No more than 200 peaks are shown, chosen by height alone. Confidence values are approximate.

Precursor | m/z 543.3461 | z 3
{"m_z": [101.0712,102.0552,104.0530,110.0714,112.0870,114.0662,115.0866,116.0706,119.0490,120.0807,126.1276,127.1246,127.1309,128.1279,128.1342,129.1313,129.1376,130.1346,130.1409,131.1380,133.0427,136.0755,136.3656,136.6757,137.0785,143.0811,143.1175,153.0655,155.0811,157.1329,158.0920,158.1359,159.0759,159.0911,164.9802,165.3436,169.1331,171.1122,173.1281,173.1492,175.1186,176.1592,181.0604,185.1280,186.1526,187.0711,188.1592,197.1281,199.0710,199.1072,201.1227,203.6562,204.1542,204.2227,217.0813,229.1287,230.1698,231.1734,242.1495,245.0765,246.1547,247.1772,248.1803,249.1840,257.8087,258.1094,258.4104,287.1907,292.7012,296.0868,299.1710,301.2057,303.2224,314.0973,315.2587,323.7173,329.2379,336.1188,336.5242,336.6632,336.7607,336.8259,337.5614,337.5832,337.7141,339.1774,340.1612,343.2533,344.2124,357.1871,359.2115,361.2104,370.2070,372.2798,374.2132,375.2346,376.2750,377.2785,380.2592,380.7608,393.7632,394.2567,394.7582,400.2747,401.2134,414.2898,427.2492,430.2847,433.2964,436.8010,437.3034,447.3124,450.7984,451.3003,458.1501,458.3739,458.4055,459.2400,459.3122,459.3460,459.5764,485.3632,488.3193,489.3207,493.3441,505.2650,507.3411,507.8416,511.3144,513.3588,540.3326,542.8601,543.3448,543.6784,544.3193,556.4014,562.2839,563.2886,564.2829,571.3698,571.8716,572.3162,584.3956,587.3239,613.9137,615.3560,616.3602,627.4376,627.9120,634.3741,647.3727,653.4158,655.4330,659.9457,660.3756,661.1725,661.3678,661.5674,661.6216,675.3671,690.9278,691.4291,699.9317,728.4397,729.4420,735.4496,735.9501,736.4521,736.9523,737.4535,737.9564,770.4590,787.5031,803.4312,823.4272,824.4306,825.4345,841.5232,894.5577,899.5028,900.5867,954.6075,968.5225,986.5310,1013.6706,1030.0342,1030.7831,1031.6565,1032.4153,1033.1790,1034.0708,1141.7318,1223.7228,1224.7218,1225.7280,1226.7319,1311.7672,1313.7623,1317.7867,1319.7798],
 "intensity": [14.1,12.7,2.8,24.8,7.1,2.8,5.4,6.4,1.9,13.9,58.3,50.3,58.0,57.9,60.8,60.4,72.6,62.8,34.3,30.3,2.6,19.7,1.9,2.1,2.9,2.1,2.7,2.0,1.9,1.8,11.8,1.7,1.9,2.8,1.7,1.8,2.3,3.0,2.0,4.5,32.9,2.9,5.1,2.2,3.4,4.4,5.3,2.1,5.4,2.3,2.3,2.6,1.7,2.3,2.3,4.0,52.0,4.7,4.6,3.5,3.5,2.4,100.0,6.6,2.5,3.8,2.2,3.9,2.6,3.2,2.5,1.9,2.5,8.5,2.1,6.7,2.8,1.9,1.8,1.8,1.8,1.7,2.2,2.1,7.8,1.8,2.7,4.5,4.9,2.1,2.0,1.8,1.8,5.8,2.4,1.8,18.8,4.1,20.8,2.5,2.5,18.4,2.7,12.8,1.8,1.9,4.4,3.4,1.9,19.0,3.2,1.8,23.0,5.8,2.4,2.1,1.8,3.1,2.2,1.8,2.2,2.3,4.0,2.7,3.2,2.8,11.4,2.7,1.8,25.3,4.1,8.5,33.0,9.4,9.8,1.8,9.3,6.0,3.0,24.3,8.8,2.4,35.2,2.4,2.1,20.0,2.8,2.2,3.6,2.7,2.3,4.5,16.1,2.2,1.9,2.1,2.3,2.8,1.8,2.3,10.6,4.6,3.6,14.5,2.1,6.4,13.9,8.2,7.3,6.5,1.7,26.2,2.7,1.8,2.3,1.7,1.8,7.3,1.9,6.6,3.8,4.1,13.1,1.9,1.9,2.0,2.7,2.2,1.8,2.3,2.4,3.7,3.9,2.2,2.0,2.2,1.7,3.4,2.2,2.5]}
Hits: {"[+229.1629]-LEK[+229.1629]ALQQLAR": 0.50, "[+229.1629]-AK[+229.1629]EILQQALR": 0.20}
The fragments do not clearly separate these candidates.
Annotation (first sequence):
y1: 175.12
y2: 246.15
y5: 615.36
y6: 728.44
b1: 343.25
b4: 900.59
b4++: 450.80
b5: 1013.67
b5++: 507.34
b6: 1141.73
b6++: 571.37
y1-NH3: 158.09
y2-NH3: 229.13
a1: 315.26
precursor+++: 543.34
immonium Q: 101.07
immonium E: 102.06
immonium R-NH3: 112.09
whole tag: 230.17
reporter: 126.13
reporter: 127.12
reporter: 127.13
reporter: 128.13
reporter: 128.13
reporter: 129.13
reporter: 129.14
reporter: 130.13
reporter: 130.14
reporter: 131.14
whole tag M+1: 231.17
b4++ M+1: 451.30
b5++ M+1: 507.84
precursor+++ M+1: 543.68
b6++ M+1: 571.87
y5 M+1: 616.36
y6 M+1: 729.44

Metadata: The analysed material came from Mus musculus. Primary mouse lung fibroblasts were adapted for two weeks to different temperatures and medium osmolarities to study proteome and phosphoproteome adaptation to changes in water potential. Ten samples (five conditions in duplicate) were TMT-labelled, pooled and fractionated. Sample conditions: material: primary lung fibroblasts; tmt channels: control, hypoosmotic, hyperosmotic, low temperature, high temperature (duplicates) mixed in one run. Peptides were generated by digestion with trypsin. Spectra from Q Exactive, fragmentation method HCD.